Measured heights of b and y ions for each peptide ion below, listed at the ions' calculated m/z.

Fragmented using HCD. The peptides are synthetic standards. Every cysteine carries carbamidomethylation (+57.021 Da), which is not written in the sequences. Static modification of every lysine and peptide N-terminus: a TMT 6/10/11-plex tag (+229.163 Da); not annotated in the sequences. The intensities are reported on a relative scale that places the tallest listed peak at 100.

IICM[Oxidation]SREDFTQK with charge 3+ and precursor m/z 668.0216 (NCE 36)
343.254	62	b1
376.276	54	y1
456.338	42	b2
503.772	4	b6++
504.334	42	y2
568.294	4	b7++
576.814	19	y7++
605.382	46	y3
616.369	35	b3
620.330	19	y8++
625.807	31	b8++
752.450	100	y4
763.404	8	b4
773.863	4	y10++
830.405	23	y11++
850.436	19	b5
867.477	23	y5
996.520	19	y6
1626.782	12	b11

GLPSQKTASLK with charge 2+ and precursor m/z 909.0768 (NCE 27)
287.192	8	b1
376.276	45	y1
400.276	89	b2
489.360	12	y2
576.392	19	y3
647.429	13	y4
664.901	8	b9++
709.443	100	y9++
712.419	6	b5
721.443	21	b10++
748.477	15	y5
765.985	17	y10++
1069.677	8	b6
1105.734	10	y6
1241.762	5	b8
1328.794	6	b9
1417.878	41	y9
1441.878	13	b10

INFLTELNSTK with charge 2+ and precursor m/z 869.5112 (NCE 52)
343.254	73	b1
376.276	23	y1
457.297	100	b2
477.323	8	y2
564.355	7	y3
604.366	39	b3
678.398	5	y4
717.450	12	b4
791.482	3	y5
818.497	6	b5
947.540	3	b6

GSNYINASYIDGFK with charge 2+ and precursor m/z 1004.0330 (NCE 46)
287.192	26	b1
374.224	35	b2
376.276	36	y1
488.267	100	b3
523.344	7	y2
580.366	37	y3
622.330	3	y9++
651.330	53	b4
695.393	7	y4
764.414	16	b5
808.477	3	y5
878.457	20	b6
949.494	7	b7
971.540	1	y6
1036.526	3	b8

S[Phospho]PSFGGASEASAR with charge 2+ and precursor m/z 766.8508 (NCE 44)
175.119	100	y1
246.156	19	y2
333.188	13	y3
397.169	36	b1
404.225	61	y4
533.268	9	y5
620.300	7	y6
691.337	8	y7
728.322	2	b4
748.358	10	y8
805.380	30	y9
842.365	8	b6
913.402	3	b7
952.448	15	y10
1039.480	15	y11
1136.533	40	y12

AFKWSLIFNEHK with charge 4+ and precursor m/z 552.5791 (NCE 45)
257.171	19	y2++
301.207	10	b1
376.276	68	y1
378.714	1	y4++
403.270	24	b3++
448.276	6	b2
496.310	23	b4++
513.335	29	y2
539.826	100	b5++
596.368	53	b6++
642.377	6	y3
652.910	15	b7++
726.444	3	b8++
756.420	6	y4
783.466	2	b9++
805.534	2	b3
903.489	7	y5
991.613	2	b4
1016.573	2	y6
1078.645	4	b5
1191.729	2	b6

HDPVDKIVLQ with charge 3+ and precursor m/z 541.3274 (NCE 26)
147.076	18	y1
260.160	22	y2
290.158	2	b3++
339.692	4	b4++
397.206	4	b5++
482.256	12	b2
575.835	20	b6++
579.309	4	b3
632.377	46	b7++
681.911	100	b8++
738.453	46	b9++
793.404	4	b5
944.598	6	y6